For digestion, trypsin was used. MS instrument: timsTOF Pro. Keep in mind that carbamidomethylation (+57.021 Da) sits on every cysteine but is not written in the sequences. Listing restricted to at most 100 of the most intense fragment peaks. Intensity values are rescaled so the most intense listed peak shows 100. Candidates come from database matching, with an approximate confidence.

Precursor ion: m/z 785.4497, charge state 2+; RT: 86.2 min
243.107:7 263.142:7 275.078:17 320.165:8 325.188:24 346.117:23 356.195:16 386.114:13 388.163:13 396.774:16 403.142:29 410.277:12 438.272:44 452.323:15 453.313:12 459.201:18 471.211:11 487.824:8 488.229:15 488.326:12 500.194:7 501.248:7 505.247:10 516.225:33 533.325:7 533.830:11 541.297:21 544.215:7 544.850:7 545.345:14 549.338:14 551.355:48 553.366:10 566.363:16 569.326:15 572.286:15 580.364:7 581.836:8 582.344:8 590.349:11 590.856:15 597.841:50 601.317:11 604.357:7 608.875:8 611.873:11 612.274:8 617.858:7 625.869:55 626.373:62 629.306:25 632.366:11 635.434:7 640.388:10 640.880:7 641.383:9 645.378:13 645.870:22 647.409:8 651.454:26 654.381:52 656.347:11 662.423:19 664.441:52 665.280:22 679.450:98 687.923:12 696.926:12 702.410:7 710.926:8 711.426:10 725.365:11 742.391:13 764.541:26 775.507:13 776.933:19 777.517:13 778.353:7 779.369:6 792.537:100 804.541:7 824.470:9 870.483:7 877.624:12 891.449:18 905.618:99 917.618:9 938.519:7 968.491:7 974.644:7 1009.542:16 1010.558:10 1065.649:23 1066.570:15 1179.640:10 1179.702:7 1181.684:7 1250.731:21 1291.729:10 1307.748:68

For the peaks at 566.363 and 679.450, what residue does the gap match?
Peak-to-peak difference 113.087; matches leucine or isoleucine (L/I), residue mass 113.084.

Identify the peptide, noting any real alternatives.
1) KLPINILICNAGIM (firm, 99%)

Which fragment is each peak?
int(NAG) (243.107); y2 (263.142); y3 (320.165); int(PIN) (325.188); int(CNA) (346.117); int(NAGI) (356.195); int(ICN) (388.163); b7++ (396.774); int(CNAG) (403.142); int(LPIN) (438.272); b4 (452.323); b8++ (453.313); int(ICNA) (459.201); int(LICN) (501.248); y5 (505.247); b9++ (533.325); b5-NH3 (549.338); int(PINIL) (551.355); b5 (566.363); b10-NH3++ (581.836); b10-NH3++ 13C (582.344); b10++ (590.349); b10++ 13C (590.856); b11++ (625.869); b11++ 13C (626.373); b12-H2O++ (645.378); b12-NH3++ (645.870); a6 (651.454); b12++ (654.381); b6-NH3 (662.423); int(PINILI) (664.441); y6 (665.280); b6 (679.450); b13-NH3++ (702.410); b13++ (710.926); b13++ 13C (711.426); a7 (764.541); b7-NH3 (775.507); precursor-NH3++ (776.933); y7 (778.353); b7 (792.537); a8 (877.624); y8 (891.449); b8 (905.618); b9 (1065.649); b10 (1179.702); b11 (1250.731); b12 (1307.748)

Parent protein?
Uncharacterized protein (EDS130_LOCUS33300, A0A815HA81, Adineta ricciae), residues 102 to 115 (other genes whose proteins hold it: 15).

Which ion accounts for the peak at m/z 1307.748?
m/z 1307.748 = b12; the first 12 residues (KLPINILICNAG), charge 1+.